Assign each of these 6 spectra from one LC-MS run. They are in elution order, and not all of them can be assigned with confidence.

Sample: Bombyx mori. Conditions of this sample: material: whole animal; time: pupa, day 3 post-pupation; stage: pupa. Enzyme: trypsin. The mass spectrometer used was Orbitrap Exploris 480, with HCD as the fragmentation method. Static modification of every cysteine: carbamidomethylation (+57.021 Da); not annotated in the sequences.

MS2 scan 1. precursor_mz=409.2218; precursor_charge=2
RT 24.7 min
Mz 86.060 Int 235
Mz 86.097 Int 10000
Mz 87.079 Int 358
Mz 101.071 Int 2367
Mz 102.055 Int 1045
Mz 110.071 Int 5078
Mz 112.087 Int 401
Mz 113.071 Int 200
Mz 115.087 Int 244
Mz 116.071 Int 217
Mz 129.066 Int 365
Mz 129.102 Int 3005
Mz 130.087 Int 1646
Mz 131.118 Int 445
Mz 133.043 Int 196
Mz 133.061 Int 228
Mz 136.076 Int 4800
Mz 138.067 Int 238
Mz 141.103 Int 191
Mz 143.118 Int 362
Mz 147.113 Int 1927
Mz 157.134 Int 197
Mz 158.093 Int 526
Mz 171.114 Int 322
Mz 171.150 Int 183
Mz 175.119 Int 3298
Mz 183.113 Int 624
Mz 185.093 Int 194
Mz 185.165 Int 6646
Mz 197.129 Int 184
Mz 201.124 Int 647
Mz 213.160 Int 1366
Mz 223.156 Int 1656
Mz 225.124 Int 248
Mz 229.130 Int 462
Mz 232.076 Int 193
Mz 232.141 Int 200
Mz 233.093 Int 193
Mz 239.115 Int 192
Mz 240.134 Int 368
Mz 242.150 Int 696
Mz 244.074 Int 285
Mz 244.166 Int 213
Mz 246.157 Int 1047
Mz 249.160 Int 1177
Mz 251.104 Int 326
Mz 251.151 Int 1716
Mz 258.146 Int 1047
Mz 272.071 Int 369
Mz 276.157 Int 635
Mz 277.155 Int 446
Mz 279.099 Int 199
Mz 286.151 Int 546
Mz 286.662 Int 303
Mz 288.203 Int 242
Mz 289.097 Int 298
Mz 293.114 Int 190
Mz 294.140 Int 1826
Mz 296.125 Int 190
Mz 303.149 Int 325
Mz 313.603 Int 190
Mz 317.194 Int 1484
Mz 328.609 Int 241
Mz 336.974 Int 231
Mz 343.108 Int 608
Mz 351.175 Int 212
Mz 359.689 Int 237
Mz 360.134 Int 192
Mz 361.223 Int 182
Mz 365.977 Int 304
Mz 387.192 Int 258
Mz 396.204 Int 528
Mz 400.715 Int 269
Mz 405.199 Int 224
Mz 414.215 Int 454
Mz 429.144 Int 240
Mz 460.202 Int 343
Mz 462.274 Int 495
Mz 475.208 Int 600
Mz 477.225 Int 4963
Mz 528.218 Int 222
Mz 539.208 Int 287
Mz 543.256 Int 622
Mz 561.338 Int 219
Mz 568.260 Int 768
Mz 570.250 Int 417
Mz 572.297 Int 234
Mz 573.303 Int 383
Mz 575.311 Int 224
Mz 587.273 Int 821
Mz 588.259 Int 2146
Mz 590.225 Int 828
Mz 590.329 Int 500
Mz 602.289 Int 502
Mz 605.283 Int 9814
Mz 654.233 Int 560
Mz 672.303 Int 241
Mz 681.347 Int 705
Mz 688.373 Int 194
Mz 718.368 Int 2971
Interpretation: VLQCAAR
P(correct): 95%
Other candidates: nothing close
Modifications: only the fixed ones | Molecular formula: C33H60N12O10S | Monoisotopic mass: 816.4276 Da | Precursor mass error: +1.8 ppm | Intensity explained: 51% | Order taken from the database: none
Fragment annotation: 86.097 [Imm-L/I] | 101.071 [Imm-Q] | 112.087 [Imm-R-NH3] | 133.043 [Imm-C(cam)] | 158.093 [y(1)-NH3] | 175.119 [y(1)] | 185.165 [a(2)] | 213.160 [b(2)] | 229.130 [y(2)-NH3] | 232.076 [CA internal] | 239.115 [y(4)^2+] | 242.150 [LQ internal] | 246.157 [y(2)] | 289.097 [QC internal] | 303.149 [y(5)^2+] | 317.194 [y(3)] | 351.175 [y(6)-NH3^2+] | 359.689 [y(6)^2+] | 360.134 [QCA internal] | 460.202 [y(4)-NH3] | 477.225 [y(4)] | 588.259 [y(5)-NH3] | 605.283 [y(5)] | 718.368 [y(6)]

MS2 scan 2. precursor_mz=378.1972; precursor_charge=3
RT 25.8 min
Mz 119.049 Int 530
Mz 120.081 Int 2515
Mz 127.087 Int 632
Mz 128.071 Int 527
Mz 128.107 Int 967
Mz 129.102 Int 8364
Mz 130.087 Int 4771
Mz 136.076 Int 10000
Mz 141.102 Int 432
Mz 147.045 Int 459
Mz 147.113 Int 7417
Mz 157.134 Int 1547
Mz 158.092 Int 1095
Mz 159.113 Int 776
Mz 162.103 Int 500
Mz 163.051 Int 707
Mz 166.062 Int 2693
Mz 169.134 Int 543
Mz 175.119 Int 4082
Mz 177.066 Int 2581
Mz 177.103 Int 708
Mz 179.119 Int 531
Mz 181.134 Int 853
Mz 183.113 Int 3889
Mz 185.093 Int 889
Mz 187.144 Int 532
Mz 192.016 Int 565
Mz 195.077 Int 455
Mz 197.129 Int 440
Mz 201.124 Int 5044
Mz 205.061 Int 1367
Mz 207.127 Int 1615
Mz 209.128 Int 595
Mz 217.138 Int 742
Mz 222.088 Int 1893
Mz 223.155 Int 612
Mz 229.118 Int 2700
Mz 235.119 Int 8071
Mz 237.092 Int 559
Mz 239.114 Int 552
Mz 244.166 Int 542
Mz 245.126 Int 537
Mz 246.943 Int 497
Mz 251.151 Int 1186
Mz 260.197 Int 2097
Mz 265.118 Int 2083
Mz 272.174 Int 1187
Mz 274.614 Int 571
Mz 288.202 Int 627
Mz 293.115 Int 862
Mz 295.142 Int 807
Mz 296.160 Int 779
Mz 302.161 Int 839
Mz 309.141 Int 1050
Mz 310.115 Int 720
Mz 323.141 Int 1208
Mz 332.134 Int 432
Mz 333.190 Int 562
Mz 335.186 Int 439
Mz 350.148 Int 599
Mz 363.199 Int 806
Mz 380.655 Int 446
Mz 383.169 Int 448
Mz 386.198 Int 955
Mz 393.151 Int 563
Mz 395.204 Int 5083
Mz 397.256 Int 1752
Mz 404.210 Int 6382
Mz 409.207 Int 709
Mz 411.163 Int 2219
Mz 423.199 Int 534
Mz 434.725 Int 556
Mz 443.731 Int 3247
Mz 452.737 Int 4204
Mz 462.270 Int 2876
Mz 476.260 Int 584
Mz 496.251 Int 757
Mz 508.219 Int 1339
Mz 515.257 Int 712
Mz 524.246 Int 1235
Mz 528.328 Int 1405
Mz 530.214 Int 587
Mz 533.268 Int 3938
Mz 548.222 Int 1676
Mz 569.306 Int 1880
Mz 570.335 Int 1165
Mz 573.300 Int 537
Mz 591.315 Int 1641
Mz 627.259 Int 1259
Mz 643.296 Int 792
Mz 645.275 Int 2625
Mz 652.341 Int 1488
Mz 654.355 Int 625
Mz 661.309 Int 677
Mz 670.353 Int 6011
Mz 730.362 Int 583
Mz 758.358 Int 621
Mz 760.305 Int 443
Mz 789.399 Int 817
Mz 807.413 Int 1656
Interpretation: LDPHTGDHIK
P(correct): 98%
Other candidates: nothing close
Modifications: none | Molecular formula: C49H77N15O16 | Monoisotopic mass: 1131.5673 Da | Precursor mass error: +2.2 ppm | Intensity explained: 43% | Order taken from the database: L1-D2, G6-D7
Fragment annotation: 129.102 [y(1)-H2O] | 130.087 [y(1)-NH3] | 147.113 [y(1)] | 201.124 [a(2)] | 229.118 [b(2)] | 260.197 [y(2)] | 302.161 [y(8)^3+] | 310.115 [GDH internal] | 350.148 [DPH internal] | 395.204 [y(7)-H2O^2+] | 397.256 [y(3)] | 404.210 [y(7)^2+] | 411.163 [HTGD internal] | 423.199 [GDHI internal] | 443.731 [y(8)-H2O^2+] | 452.737 [y(8)^2+] | 508.219 [PHTGD internal] | 569.306 [y(5)] | 645.275 [PHTGDH internal] | 652.341 [y(6)-H2O] | 670.353 [y(6)] | 789.399 [y(7)-H2O] | 807.413 [y(7)]

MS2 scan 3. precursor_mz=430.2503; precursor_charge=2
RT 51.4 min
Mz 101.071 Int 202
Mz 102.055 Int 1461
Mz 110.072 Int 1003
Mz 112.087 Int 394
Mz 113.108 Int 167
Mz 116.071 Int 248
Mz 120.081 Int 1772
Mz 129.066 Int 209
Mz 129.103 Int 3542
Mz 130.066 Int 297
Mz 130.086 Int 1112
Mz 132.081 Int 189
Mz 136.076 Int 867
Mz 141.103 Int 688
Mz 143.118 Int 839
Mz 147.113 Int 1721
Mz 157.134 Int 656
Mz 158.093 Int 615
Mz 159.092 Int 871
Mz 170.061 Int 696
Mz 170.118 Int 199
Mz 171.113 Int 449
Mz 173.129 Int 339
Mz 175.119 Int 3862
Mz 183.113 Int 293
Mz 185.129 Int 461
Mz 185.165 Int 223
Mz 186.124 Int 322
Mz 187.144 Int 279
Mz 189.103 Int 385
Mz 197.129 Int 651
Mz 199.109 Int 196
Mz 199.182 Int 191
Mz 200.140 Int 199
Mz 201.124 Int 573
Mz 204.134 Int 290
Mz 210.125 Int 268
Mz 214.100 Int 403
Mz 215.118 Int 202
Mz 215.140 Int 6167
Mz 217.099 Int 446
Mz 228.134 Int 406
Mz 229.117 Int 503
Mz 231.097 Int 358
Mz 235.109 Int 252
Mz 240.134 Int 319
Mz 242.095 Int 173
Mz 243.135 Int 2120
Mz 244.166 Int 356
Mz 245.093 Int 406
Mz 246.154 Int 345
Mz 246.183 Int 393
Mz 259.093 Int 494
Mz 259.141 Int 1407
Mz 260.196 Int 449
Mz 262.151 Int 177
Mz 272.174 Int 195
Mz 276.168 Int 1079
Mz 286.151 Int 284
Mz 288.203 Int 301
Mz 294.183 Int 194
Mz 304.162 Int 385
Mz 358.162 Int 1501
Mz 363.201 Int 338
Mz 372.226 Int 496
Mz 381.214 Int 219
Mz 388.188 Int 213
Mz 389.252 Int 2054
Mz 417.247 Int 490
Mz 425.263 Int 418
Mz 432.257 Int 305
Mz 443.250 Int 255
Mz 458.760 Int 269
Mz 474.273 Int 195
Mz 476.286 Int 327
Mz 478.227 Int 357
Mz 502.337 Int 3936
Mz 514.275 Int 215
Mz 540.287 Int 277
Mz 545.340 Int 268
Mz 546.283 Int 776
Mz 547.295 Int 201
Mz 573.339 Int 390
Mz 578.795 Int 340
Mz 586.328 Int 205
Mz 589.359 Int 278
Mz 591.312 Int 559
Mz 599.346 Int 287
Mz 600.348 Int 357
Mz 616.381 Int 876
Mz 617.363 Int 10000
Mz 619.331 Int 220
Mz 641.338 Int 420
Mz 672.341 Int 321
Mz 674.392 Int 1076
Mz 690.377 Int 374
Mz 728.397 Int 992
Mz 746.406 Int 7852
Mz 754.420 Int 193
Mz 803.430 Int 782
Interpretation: IEDIITR
P(correct): 95%
Other candidates: nothing close
Modifications: none | Molecular formula: C37H66N10O13 | Monoisotopic mass: 858.4811 Da | Precursor mass error: +5.8 ppm | Intensity explained: 54% | Order taken from the database: none
Fragment annotation: 102.055 [Imm-E] | 112.087 [Imm-R-NH3] | 158.093 [y(1)-NH3] | 175.119 [y(1)] | 201.124 [DI-CO internal] | 215.140 [a(2)] | 229.117 [DI internal] | 243.135 [b(2)] | 259.141 [y(2)-NH3] | 276.168 [y(2)] | 358.162 [b(3)] | 372.226 [y(3)-NH3] | 389.252 [y(3)] | 443.250 [DIIT internal] | 502.337 [y(4)] | 617.363 [y(5)] | 728.397 [y(6)-H2O] | 746.406 [y(6)]

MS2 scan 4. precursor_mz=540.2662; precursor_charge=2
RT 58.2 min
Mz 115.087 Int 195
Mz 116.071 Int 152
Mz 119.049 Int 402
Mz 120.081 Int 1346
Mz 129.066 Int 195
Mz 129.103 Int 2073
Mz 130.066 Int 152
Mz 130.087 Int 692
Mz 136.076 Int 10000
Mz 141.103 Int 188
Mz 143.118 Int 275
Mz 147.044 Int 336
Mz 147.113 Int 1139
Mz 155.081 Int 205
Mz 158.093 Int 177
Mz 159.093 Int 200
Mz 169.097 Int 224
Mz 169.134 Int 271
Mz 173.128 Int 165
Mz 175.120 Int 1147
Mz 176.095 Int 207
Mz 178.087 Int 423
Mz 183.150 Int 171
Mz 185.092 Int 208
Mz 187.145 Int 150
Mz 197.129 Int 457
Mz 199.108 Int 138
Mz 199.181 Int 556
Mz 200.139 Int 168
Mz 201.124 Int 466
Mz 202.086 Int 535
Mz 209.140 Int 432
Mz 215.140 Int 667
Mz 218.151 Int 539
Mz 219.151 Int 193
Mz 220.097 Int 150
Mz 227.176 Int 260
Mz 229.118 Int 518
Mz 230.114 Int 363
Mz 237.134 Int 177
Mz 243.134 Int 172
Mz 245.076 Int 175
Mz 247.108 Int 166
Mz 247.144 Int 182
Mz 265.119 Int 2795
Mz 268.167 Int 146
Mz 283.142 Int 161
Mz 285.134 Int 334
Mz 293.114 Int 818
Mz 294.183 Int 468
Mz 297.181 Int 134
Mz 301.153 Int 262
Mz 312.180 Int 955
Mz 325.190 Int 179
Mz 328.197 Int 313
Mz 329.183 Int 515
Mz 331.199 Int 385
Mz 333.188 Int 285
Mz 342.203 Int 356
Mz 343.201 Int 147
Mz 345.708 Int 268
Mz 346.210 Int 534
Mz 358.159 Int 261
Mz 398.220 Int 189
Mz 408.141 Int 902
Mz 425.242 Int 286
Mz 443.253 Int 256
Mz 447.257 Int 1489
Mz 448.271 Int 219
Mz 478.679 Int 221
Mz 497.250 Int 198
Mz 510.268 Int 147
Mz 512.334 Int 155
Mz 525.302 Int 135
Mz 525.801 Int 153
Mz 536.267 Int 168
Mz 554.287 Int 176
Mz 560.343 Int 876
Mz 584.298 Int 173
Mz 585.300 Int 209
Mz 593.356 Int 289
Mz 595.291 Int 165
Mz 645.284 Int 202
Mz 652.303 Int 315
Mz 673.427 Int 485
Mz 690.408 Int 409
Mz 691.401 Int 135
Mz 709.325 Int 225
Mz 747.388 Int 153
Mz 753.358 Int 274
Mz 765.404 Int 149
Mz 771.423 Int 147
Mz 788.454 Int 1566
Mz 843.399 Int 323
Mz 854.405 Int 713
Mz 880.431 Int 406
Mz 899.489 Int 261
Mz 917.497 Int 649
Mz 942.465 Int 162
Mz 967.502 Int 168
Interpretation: unidentified

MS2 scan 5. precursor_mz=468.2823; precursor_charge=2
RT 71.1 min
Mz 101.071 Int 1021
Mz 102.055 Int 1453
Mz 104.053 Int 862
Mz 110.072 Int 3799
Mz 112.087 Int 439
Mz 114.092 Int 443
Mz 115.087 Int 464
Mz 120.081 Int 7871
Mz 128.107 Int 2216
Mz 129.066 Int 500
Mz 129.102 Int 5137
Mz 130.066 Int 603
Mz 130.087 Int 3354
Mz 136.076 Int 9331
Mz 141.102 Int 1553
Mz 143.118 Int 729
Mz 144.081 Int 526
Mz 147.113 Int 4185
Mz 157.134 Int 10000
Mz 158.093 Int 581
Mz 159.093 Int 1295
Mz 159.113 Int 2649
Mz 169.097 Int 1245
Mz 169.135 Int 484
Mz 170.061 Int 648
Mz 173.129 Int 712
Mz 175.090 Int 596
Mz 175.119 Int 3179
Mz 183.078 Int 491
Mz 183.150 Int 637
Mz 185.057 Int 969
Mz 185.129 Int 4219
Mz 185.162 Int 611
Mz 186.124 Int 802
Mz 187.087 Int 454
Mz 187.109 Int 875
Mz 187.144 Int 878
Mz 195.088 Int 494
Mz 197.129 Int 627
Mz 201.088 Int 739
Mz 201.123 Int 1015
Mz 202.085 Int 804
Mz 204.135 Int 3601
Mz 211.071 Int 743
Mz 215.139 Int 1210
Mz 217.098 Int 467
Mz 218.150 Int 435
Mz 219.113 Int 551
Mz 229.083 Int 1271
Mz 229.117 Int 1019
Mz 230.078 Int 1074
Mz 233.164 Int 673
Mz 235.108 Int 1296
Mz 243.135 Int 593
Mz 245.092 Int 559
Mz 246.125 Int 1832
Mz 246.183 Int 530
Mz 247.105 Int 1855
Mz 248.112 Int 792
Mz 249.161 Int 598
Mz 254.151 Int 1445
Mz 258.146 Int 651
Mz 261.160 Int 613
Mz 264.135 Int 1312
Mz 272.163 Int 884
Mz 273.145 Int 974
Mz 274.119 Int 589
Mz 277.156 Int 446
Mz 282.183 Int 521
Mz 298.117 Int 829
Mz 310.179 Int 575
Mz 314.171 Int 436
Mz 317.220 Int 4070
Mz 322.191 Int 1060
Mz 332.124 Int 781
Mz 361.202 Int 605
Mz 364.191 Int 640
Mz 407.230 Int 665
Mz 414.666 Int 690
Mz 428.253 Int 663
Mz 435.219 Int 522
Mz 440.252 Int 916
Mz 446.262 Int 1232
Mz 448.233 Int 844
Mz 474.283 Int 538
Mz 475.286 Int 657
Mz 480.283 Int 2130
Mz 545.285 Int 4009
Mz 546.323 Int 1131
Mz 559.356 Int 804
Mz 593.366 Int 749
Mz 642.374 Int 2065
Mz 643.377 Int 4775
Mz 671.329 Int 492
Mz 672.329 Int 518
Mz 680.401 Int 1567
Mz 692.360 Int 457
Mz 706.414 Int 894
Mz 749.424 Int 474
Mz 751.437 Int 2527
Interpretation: no peptide assigned

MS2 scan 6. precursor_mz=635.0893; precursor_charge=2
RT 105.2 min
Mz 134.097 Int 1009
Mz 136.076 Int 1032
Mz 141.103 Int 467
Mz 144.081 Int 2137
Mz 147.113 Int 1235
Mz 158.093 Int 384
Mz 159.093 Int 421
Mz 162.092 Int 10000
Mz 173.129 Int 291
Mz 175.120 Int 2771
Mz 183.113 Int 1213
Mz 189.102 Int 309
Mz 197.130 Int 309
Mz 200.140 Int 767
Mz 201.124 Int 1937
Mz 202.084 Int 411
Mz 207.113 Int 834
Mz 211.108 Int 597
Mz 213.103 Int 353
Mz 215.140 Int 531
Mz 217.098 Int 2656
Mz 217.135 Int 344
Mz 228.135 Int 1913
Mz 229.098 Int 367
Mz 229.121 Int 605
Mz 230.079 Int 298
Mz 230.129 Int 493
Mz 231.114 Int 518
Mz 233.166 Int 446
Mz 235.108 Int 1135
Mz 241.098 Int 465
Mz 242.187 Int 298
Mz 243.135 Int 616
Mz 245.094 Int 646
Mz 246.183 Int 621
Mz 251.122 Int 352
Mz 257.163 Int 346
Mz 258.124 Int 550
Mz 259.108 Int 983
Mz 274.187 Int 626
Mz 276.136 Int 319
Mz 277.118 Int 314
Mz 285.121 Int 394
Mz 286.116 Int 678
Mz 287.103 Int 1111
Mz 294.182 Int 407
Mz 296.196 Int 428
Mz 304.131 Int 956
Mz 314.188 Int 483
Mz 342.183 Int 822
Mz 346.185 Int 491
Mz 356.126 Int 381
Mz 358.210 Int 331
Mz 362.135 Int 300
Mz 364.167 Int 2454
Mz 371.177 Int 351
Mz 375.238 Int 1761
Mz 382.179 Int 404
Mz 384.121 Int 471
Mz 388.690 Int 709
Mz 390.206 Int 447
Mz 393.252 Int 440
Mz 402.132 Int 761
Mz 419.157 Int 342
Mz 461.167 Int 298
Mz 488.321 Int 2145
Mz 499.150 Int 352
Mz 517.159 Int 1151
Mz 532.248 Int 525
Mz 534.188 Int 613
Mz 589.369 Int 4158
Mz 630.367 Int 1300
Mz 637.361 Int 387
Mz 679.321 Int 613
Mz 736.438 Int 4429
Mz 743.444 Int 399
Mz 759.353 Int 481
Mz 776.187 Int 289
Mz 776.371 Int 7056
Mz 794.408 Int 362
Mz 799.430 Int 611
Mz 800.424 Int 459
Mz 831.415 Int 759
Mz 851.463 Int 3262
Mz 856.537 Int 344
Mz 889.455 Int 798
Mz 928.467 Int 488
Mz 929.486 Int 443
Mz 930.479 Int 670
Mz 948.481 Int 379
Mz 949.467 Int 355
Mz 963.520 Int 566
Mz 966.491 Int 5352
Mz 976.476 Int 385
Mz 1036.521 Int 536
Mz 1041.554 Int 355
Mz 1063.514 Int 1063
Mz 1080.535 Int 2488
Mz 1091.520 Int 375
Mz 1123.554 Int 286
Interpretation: no reliable match
Seems to contain ions of: FSFLPFGEGNR, 2+, precursor 635.81. Ions: 175.120 [y(1)] | 235.108 [b(2)] | 346.185 [y(3)] | 382.179 [b(3)] | 532.248 [y(5)] | 679.321 [y(6)] | 776.371 [y(7)] | 889.455 [y(8)] | 1036.521 [y(9)] | 1123.554 [y(10)]